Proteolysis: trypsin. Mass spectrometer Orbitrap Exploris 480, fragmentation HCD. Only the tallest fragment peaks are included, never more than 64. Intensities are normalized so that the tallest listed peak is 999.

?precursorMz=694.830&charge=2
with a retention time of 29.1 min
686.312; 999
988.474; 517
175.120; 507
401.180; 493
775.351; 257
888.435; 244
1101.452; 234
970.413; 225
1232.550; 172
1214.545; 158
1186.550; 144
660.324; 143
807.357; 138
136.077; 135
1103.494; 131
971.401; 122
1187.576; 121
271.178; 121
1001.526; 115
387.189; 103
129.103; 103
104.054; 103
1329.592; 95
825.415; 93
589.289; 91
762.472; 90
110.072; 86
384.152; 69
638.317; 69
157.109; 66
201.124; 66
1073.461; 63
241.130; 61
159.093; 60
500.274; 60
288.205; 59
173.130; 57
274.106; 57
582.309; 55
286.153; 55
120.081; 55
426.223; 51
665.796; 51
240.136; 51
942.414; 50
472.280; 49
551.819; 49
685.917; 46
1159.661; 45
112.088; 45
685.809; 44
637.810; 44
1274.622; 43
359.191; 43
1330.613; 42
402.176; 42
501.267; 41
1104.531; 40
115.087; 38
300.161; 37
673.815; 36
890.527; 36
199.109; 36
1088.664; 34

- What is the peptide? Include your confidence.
  REDYGWYMLR
How sure: secure, 99%

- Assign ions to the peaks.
    175.120 y1
  288.205 y2
  582.309 y4
  825.415 y6
  988.474 y7
  1232.550 y9
  286.153 b2
  401.180 b3
  807.357 b6
  970.413 b7
  1101.452 b8
  1214.545 b9
  157.109 y1-H2O
  271.178 y2-NH3
  384.152 b3-NH3
  942.414 a7
  1073.461 a8
  1186.550 a9
  686.312 precursor-NH3²⁺
  104.054 imm. M
  112.088 imm. R-NH3
  136.077 imm. Y
  159.093 imm. W

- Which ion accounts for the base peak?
  The peak at m/z 686.312 is assigned to precursor-NH3²⁺, which represents the whole peptide after loss of ammonia.

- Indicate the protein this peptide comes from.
  ParA family protein (C3Y92_19945, A0A4P6HVL2, Solidesulfovibrio carbinolicus), residues 102 to 111.

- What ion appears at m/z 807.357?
  The ion b6 accounts for m/z 807.357: the first 6 residues (REDYGW), charge 1+.

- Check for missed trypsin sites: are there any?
  1; cleavage was missed after R1.